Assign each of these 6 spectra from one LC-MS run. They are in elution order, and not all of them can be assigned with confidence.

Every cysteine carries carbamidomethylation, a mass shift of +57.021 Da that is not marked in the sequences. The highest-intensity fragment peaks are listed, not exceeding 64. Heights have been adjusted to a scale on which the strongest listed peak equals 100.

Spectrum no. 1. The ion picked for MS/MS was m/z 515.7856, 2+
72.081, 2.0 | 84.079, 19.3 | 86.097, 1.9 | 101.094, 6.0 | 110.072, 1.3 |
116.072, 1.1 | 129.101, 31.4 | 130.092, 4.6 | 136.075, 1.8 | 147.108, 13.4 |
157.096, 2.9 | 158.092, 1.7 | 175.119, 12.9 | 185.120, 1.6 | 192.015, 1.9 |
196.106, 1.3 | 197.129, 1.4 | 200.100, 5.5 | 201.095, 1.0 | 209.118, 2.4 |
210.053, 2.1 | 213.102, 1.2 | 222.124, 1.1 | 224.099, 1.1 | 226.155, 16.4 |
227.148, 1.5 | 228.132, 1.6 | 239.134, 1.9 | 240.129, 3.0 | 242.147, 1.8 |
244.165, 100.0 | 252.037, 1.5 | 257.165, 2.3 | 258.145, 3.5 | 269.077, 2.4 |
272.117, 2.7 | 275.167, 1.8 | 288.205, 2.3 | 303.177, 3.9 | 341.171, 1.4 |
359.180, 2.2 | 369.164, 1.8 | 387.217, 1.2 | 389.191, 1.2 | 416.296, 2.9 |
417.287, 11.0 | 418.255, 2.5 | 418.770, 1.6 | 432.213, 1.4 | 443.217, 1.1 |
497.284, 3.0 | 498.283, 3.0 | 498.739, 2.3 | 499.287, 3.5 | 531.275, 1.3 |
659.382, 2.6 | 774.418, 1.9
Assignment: KQDKVEQR (prob. 0.90)
Precursor error: -0.1 ppm
Matched intensity: 9%
Species: Mus musculus
Annotation:
  72.081 imm. V
  158.092 y1-NH3
  175.119 y1
  257.165 b2
  303.177 y2
  432.213 y3
  443.217 y7-NH3^2+
  659.382 y5
  774.418 y6

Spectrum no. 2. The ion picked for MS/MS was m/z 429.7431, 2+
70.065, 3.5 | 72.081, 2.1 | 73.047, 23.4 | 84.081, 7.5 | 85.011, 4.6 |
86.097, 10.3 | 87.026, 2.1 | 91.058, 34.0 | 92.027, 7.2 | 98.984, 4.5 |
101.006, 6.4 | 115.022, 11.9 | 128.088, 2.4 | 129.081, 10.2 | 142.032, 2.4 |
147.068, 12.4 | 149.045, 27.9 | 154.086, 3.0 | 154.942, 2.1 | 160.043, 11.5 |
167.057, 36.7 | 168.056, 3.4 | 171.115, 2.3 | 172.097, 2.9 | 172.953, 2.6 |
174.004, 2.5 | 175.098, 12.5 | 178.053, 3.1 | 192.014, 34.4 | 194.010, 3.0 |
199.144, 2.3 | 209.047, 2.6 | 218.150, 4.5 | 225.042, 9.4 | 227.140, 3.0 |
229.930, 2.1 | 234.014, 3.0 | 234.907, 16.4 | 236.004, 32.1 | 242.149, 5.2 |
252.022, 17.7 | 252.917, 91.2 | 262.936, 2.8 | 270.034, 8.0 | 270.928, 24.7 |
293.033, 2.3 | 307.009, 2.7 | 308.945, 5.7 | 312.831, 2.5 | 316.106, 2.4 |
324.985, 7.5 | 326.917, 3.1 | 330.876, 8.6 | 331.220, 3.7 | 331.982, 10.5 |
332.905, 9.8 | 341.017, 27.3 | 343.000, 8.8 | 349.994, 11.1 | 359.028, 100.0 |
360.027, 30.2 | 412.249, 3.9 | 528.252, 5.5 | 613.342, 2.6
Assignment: RQENIAK (prob. 0.80)
Annotation:
  84.081 imm. K-NH3
  86.097 imm. L/I
  218.150 y2
  528.252 b4

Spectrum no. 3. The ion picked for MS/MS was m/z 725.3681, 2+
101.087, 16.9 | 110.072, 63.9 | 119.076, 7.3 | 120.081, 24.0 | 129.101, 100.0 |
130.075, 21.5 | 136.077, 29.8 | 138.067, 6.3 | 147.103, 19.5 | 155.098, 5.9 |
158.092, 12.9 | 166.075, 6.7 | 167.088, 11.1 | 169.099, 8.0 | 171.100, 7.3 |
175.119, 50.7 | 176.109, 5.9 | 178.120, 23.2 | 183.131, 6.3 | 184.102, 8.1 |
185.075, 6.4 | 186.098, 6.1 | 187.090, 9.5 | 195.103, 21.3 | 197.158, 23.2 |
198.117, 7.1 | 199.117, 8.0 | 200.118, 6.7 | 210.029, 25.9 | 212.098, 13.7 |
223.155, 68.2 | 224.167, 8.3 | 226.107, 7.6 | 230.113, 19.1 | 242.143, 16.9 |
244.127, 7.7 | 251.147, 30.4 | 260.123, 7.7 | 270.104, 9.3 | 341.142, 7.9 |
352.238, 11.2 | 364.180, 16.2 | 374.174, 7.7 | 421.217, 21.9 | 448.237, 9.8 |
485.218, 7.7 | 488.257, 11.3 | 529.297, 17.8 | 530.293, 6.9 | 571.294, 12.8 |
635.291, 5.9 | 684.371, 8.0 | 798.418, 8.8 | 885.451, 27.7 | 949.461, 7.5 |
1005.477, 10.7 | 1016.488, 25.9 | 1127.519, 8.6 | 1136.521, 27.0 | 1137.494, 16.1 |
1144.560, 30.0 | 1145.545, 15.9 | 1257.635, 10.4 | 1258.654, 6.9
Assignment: KIQMSNLM[Oxidation]NQAR (prob. 0.90)
Precursor error: -0.8 ppm
Matched intensity: 20%
Species: Mus musculus
Annotation:
  158.092 y1-NH3
  175.119 y1
  352.238 b3-H2O
  488.257 y4
  571.294 b5-NH3
  635.291 y5
  798.418 b7-NH3
  885.451 y8-CH4SO
  949.461 y8
  1016.488 y9-CH4SO
  1144.560 y10-CH4SO
  1257.635 y11-CH4SO

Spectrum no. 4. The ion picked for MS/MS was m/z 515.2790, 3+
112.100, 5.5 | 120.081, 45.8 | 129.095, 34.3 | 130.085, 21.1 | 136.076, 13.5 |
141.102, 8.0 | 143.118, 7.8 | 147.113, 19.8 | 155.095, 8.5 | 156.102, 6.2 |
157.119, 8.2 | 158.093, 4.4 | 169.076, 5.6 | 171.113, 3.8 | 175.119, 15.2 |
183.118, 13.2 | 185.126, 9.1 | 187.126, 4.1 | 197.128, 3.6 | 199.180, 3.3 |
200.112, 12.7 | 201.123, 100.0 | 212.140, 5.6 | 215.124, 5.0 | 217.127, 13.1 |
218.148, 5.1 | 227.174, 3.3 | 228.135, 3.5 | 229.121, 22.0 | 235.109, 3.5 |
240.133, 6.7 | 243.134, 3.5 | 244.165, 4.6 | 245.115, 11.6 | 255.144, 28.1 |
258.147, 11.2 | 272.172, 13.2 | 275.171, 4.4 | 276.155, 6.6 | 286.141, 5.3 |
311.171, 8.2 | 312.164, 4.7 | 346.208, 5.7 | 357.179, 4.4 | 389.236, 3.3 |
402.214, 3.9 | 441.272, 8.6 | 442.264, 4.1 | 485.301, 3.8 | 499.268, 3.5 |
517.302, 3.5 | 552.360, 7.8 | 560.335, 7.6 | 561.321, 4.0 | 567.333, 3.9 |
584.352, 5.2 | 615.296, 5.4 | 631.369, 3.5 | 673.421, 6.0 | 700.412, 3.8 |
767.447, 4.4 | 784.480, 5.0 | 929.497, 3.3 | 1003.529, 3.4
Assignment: DLAGALDEKELIEK (prob. 0.99)
Precursor error: +0.7 ppm
Matched intensity: 32%
Species: Mus musculus
Annotation:
  130.085 y1-NH3
  147.113 y1
  201.123 a2
  229.121 b2
  258.147 y2-H2O
  276.155 y2
  357.179 b4
  389.236 y3
  485.301 y4-NH3
  631.369 y5
  1003.529 y8

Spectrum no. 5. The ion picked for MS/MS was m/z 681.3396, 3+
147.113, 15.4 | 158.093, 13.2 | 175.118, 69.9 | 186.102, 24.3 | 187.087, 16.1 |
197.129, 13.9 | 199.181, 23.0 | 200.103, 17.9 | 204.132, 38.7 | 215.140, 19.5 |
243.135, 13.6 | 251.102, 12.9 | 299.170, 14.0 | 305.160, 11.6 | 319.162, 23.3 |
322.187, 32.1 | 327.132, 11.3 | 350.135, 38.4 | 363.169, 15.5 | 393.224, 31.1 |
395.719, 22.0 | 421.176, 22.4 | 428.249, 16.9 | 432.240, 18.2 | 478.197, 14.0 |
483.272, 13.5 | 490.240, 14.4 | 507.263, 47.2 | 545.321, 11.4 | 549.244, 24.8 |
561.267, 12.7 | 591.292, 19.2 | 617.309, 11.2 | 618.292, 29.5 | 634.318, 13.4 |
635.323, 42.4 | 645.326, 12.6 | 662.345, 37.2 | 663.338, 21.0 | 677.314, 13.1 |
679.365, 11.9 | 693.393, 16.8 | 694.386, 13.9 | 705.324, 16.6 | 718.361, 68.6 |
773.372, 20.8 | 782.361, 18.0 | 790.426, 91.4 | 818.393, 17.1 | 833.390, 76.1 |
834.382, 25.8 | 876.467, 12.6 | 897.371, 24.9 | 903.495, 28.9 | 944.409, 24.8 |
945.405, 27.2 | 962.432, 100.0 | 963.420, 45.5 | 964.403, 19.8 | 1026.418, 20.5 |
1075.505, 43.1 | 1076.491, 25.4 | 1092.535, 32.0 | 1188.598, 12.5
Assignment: IKADYAQLLEDM[Oxidation]QNAFR (prob. 0.99)
Precursor error: +1.5 ppm
Matched intensity: 46%
Species: Mus musculus
Annotation:
  158.093 y1-NH3
  175.118 y1
  305.160 y2-NH3
  322.187 y2
  350.135 ADY internal
  393.224 y3
  428.249 b4
  490.240 y4-NH3
  507.263 y4
  618.292 y5-NH3
  635.323 y5
  645.326 b6-NH3
  662.345 b6
  718.361 y6-CH4SO
  773.372 b7-NH3
  782.361 y6
  833.390 y7-CH4SO
  897.371 y7
  903.495 b8
  962.432 y8-CH4SO
  1026.418 y8
  1188.598 y10-CH4SO

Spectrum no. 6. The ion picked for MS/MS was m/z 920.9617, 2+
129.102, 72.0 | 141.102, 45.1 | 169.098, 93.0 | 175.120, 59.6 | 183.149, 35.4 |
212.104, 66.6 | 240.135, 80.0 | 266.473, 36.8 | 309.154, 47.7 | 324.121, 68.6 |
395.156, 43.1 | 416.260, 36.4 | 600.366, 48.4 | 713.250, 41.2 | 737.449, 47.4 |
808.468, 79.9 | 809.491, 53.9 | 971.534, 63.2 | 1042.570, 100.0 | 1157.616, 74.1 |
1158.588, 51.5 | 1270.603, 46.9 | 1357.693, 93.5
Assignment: EDPAASLDAYAHALLAGR (prob. 0.90)
Precursor error: -1.5 ppm
Matched intensity: 57%
Species: Mus musculus
Annotation:
  141.102 PA-CO internal
  169.098 PA internal
  175.120 y1
  240.135 PAA internal
  324.121 b3-H2O
  395.156 b4-H2O
  416.260 y4
  737.449 y7
  808.468 y8
  971.534 y9
  1042.570 y10
  1157.616 y11

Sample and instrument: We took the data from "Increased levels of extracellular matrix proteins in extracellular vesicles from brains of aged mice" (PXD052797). Organism(s): Mus musculus. Recorded for this sample: strain: C57BL/6J; material: brain extracellular vesicles. Cleaved with trypsin. The mass spectrometer used for acquisition was Q Exactive HF.